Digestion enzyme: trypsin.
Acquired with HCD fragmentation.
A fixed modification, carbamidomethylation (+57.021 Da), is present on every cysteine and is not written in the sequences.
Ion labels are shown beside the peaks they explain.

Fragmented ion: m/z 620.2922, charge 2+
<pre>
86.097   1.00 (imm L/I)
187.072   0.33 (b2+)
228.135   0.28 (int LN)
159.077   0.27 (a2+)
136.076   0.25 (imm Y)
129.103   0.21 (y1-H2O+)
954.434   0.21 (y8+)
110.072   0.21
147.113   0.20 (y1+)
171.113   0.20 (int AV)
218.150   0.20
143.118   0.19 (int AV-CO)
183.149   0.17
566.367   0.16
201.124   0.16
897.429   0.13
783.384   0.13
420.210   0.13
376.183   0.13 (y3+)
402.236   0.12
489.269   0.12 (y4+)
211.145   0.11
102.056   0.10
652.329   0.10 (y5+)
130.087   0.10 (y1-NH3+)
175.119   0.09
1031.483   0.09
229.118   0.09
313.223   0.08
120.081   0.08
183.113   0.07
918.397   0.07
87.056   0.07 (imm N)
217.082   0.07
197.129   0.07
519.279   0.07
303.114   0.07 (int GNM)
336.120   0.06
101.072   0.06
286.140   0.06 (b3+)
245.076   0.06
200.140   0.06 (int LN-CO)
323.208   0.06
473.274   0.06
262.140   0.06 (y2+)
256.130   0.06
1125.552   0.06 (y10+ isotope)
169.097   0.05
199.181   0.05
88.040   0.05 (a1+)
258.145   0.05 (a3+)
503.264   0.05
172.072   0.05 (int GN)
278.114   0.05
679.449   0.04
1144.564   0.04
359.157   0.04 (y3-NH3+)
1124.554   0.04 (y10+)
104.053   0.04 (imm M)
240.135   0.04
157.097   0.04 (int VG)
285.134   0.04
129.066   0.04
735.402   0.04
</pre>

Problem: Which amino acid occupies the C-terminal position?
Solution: Lysine, i.e. K.

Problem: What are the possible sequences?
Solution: DAVGNMYLNDK 0.99